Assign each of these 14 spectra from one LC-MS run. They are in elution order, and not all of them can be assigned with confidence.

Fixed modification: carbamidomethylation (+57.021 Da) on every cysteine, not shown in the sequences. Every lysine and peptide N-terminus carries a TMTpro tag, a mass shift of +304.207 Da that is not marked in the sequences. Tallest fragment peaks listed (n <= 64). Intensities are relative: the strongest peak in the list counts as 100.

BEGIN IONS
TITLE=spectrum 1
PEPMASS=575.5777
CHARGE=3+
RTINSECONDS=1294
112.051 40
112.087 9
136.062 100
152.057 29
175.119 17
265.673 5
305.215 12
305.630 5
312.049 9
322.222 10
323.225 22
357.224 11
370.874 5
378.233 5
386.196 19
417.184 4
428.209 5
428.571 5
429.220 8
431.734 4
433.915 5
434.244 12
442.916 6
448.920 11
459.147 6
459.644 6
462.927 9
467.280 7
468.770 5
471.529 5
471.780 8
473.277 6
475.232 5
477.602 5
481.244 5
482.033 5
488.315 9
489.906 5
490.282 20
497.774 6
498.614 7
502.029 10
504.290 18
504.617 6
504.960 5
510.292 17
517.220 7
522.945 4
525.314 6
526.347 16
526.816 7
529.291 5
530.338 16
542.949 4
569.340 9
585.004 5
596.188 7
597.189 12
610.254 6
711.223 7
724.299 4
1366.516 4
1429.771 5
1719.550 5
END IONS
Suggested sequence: not identified
Observed mass: 1723.711 Da

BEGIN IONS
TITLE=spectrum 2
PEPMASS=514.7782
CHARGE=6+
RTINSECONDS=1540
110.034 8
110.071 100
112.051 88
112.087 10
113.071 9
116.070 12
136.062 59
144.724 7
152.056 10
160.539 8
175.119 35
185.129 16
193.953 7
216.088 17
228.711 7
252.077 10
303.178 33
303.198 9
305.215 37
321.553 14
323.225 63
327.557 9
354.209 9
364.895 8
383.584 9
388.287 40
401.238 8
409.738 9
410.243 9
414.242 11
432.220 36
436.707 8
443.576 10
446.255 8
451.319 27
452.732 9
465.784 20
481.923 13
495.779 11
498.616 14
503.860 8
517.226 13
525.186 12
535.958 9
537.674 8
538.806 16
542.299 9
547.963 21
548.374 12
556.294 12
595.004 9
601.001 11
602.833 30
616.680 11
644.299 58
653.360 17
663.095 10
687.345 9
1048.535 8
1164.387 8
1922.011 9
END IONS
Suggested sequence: KRSVS(+79.97)HGSNHTQKPDEQR
Certainty: uncertain
Also possible: KRS(+79.97)VSHGSNHTQKPDEQR, outside chance; KRSVSHGS(+79.97)NHTQKPDEQR, outside chance
These differ only in where the modification sits.
Observed mass: 3082.626 Da
Interpreted peaks for the leading candidate:
y1 175.119
y2 303.178
y3 432.220
y5 644.299
y6²⁺ 538.806
y7²⁺ 602.833
y8²⁺ 653.360
b3³⁺ 327.557
b9³⁺ 547.963
imm. H 110.071
imm. R-NH3 112.087
whole tag 305.215

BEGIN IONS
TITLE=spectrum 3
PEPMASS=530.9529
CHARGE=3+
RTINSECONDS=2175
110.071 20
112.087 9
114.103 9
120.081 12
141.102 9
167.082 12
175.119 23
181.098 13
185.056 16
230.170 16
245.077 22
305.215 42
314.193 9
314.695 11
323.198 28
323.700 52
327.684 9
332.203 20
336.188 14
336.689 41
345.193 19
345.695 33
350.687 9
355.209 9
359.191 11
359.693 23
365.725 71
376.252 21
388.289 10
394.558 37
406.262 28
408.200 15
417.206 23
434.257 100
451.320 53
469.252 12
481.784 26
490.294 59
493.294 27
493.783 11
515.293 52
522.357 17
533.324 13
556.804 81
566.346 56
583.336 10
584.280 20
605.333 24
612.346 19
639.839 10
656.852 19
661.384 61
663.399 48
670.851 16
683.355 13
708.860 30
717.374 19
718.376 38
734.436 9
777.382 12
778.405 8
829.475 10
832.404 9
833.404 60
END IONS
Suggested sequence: TSVS(+79.97)PAPDK as its M+1 isotope
Certainty: probable
PTMs: phosphorylation on S4
Molecular formula: C54[13C]14H115N12[15N]4O24P
Observed mass: 1589.837 Da (M+1 peak)
Order not shown by the fragments: V3-P5
Interpreted peaks:
y1 451.320
y2 566.346
y3 663.399
y3²⁺ 332.203
y4 734.436
b1 406.262
b2 493.294
y3-H2O²⁺ 323.198
y8-NH3²⁺ 584.280
b4-H3PO4 661.384
b6-H3PO4 829.475
whole tag 305.215
y3-H2O²⁺ isotope 323.700

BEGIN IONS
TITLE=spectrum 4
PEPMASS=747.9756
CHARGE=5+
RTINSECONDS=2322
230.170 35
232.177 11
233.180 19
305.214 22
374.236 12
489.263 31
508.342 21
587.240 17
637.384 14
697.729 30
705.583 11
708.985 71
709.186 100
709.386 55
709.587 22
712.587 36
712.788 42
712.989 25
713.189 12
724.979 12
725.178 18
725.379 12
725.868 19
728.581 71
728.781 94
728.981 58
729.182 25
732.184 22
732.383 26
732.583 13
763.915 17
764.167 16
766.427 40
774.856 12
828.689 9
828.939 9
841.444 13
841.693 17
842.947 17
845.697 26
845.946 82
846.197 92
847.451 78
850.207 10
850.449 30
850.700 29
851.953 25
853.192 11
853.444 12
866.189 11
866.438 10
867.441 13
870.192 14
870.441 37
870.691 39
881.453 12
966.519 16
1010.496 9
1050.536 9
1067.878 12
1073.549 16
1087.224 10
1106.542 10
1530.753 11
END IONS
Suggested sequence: unknown
Observed mass: 3734.842 Da

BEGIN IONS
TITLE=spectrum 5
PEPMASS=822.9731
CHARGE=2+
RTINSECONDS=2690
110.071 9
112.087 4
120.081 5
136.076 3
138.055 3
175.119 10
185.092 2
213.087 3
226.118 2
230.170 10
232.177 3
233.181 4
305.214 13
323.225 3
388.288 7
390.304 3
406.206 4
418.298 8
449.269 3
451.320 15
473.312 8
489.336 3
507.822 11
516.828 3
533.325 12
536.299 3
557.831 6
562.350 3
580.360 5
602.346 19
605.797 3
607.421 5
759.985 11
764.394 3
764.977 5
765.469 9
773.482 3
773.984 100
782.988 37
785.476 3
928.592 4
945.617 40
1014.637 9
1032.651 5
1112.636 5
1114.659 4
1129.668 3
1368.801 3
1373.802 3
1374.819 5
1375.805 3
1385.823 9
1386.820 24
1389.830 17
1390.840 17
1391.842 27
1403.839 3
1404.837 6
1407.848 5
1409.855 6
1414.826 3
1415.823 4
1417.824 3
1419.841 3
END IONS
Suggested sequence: LDS(+79.97)PQIRK
Certainty: favoured
Observed mass: 1643.932 Da
Interpreted peaks:
y1 451.320
y2 607.421
y5 945.617
y5²⁺ 473.312
b1 418.298
b2 533.325
y5-NH3 928.592
y6-H3PO4 1014.637
y6-H3PO4²⁺ 507.822
y7-H3PO4 1129.668
b3-H3PO4 602.346
a1 390.304
precursor-H3PO4²⁺ 773.984
int. PQ 226.118
imm. R-NH3 112.087
whole tag 305.214

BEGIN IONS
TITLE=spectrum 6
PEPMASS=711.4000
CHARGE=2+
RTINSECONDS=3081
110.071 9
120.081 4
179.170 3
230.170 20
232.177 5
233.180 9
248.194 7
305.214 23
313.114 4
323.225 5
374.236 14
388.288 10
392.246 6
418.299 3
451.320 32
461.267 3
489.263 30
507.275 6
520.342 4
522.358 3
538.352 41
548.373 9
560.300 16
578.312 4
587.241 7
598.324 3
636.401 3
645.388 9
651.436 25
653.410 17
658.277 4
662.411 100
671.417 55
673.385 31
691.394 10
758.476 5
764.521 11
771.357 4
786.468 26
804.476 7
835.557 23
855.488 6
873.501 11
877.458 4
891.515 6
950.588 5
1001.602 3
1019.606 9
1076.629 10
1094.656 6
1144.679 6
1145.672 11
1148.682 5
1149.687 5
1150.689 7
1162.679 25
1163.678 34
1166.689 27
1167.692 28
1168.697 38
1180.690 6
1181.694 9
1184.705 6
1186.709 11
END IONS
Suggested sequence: S(+79.97)DALLSK
Certainty: secure
PTMs: phosphorylation on S1
Molecular formula: C47[13C]14H107N10[15N]4O21P
Mass error: +2.1 ppm
Observed mass: 1420.785 Da
Order not shown by the fragments: none
Interpreted peaks:
y1 451.320
y2 538.352
y3 651.436
y4 764.521
y5 835.557
y6 950.588
b2 587.241
b3 658.277
b4 771.357
y2-H2O 520.342
b2-H3PO4 489.263
b3-H3PO4 560.300
b4-H3PO4 673.385
b5-H3PO4 786.468
b6-H3PO4 873.501
precursor-H3PO4²⁺ 662.411
whole tag 305.214

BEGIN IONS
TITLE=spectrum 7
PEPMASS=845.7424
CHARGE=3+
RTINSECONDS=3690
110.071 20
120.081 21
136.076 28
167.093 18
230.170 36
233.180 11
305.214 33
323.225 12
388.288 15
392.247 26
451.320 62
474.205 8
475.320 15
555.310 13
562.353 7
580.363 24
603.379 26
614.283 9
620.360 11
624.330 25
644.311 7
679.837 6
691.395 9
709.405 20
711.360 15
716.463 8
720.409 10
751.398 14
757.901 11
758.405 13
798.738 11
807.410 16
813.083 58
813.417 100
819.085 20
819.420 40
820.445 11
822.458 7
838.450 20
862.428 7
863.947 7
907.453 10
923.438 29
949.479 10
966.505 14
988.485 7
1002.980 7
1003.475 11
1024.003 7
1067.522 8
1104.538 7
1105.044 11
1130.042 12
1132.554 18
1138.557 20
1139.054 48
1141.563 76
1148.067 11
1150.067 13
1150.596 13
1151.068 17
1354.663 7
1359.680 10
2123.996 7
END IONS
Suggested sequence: AGAIGCGGFAAFSAAIDY(+79.97)YLR
Certainty: outside chance
Also possible: AGAIGCGGFAAFSAAIDYY(+79.97)LR, outside chance
These differ only in where the modification sits.
Observed mass: 2534.205 Da
Interpreted peaks for the leading candidate:
precursor-H3PO4³⁺ 813.083
imm. F 120.081
imm. Y 136.076
whole tag 305.214
precursor-H3PO4³⁺ isotope 813.417

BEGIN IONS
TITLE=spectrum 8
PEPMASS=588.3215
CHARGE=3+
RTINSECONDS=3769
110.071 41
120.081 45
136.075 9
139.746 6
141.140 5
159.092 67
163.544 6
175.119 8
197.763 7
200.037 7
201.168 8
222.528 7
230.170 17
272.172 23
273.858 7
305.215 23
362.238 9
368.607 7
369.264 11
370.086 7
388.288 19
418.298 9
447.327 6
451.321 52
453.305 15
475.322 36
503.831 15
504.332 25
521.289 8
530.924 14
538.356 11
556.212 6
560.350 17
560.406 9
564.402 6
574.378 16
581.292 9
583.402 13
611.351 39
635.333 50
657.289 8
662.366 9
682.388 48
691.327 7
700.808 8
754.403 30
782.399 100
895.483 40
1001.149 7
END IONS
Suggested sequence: SEGGFIWACK
Certainty: probable
PTMs: only the fixed ones
Molecular formula: C68[13C]14H125N15[15N]4O21S
Mass error: +3.3 ppm
Observed mass: 1761.943 Da
Order not shown by the fragments: S1-E2
Interpreted peaks:
y1 451.321
y2 611.351
y3 682.388
b2 521.289
b4 635.333
b5 782.399
b6 895.483
a5 754.403
imm. F 120.081
imm. W 159.092
whole tag 305.215

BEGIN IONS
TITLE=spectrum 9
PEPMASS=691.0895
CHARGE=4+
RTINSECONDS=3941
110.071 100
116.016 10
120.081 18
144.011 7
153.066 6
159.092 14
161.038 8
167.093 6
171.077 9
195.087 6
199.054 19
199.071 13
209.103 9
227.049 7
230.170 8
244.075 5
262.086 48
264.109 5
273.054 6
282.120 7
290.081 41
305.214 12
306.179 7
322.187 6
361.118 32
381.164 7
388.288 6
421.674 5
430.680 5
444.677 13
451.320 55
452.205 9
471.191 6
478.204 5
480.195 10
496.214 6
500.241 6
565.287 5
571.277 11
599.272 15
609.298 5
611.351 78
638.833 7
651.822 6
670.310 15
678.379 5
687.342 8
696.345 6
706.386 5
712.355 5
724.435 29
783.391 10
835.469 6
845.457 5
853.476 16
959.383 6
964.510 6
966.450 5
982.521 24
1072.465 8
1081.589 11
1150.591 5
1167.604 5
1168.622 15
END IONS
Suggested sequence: KT(+79.97)AS(+79.97)GFM(+15.99)LQCELCK
Certainty: favoured
Observed mass: 2760.329 Da
Interpreted peaks:
y1 451.320
y2 611.351
y2²⁺ 306.179
y3 724.435
y4 853.476
y4-H2O 835.469
imm. F 120.081
whole tag 305.214

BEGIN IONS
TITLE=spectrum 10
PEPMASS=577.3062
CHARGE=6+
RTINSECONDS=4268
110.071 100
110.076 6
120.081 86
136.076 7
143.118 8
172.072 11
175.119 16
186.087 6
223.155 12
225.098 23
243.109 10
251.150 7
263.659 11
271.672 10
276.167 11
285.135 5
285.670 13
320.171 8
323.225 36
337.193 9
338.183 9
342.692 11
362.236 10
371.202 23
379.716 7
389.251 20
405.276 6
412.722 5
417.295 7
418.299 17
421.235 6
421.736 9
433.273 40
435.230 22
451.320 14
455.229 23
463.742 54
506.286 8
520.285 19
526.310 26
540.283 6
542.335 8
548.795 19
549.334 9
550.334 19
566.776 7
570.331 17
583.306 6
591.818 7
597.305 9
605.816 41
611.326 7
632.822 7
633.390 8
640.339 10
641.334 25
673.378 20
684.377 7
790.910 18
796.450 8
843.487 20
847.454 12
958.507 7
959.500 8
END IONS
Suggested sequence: unidentified
Observed mass: 3457.794 Da

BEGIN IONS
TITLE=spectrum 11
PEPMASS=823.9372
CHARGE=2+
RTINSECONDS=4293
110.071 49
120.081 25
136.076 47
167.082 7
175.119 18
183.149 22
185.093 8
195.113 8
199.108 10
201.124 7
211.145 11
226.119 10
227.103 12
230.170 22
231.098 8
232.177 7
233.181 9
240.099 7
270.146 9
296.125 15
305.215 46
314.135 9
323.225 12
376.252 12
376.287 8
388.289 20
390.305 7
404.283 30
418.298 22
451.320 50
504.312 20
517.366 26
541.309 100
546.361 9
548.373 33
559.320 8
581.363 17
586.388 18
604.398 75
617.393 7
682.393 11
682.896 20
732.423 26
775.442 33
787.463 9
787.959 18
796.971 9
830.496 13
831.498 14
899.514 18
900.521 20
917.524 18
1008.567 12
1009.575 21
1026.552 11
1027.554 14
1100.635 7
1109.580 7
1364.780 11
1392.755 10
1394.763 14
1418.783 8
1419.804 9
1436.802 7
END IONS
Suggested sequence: unknown
Observed mass: 1645.860 Da

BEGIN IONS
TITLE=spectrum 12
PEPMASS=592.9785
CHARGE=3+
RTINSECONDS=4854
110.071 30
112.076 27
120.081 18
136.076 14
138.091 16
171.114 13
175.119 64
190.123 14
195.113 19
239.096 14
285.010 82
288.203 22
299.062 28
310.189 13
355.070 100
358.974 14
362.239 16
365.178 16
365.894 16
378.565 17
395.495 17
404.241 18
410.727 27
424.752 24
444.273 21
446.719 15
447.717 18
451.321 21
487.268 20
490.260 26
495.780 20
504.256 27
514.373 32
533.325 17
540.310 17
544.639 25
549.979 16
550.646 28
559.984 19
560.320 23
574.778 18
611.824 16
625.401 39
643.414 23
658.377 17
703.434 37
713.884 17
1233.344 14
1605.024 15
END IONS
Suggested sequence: unassigned
Observed mass: 1775.914 Da

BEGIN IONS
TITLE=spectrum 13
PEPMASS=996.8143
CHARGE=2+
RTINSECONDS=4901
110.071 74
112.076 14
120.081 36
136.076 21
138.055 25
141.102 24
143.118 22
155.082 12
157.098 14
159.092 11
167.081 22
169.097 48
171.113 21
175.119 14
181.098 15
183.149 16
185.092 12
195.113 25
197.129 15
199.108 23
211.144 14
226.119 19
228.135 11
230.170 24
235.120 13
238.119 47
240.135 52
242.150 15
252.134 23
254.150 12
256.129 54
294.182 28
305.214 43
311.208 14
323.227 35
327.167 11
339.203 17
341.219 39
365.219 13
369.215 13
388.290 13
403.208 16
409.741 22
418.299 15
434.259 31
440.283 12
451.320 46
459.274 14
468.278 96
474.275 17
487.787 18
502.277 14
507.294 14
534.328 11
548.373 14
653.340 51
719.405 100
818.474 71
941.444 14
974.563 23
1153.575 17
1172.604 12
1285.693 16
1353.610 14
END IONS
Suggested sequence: unidentified
Observed mass: 1991.614 Da

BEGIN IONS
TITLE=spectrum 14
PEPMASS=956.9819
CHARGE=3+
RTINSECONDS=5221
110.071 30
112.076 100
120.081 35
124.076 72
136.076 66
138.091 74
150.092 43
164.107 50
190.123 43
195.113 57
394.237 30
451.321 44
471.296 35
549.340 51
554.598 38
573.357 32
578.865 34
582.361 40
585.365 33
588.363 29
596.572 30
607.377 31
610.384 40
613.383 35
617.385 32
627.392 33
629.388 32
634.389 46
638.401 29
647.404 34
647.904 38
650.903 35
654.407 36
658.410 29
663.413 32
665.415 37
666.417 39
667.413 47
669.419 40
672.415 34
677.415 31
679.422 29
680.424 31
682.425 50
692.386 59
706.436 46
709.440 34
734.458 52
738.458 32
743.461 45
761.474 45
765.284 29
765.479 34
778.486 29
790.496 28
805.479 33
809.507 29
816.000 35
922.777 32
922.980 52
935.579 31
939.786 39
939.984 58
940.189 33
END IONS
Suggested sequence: no peptide assigned
Observed mass: 2867.924 Da

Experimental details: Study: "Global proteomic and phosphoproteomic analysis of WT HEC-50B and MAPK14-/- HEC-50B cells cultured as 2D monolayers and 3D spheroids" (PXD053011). The sample was prepared from Homo sapiens. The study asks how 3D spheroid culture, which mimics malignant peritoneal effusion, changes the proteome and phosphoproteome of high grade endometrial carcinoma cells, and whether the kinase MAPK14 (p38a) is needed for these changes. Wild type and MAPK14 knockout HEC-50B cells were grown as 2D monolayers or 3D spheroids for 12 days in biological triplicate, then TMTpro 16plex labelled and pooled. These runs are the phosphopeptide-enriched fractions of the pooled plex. Experimental condition: strain: HEC-50B; material: cells; time: 12 days culture; extract: phosphopeptides (Fe-NTA enrichment); mixed conditions: wild type and MAPK14 knockout, 2D monolayer and 3D spheroid; fraction: 2. The sample was digested using trypsin. The spectra come from Orbitrap Exploris 480, and fragmentation was by HCD.